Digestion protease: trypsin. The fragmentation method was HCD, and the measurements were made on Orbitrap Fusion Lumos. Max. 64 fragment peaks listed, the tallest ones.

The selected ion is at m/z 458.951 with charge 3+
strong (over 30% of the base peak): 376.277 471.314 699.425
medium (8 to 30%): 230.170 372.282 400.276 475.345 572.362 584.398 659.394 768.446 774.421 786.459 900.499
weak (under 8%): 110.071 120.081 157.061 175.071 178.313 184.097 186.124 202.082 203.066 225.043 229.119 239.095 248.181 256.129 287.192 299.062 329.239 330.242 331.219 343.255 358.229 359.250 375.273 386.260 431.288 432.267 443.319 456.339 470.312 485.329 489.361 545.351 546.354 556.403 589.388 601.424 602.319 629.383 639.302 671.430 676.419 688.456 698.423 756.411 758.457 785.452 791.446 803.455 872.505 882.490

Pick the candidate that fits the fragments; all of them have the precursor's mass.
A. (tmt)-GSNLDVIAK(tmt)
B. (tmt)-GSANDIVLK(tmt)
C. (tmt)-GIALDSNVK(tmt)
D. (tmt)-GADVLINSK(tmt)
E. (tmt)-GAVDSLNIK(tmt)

Option: C; peptide: (tmt)-GIALDSNVK(tmt). Looking at matched b and y ions, we get 3 for A, 3 for B, 12 for C, 3 for D and 4 for E.

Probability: 0.99
Marked peaks: y1 (376.277) | b3 (471.314) | b5 (699.425) | y2 (475.345) | b2 (400.276) | b4 (584.398) | tag ion (230.170) | b7 (900.499) | b6 (786.459) | y3-NH3 (572.362) | a2 (372.282) | y4-NH3 (659.394) | b6-H2O (768.446) | y5-NH3 (774.421) | y3 (589.388) | b1 (287.192) | a3 (443.319) | int(LD) (229.119) | a4 (556.403) | y4 (676.419) | int(SN) (202.082) | a7 (872.505) | b7-H2O (882.490) | int(DS-CO) (175.071) | int(DS) (203.066) | y5 (791.446) | a6 (758.457) | a5 (671.430) | y1-NH3 (359.250)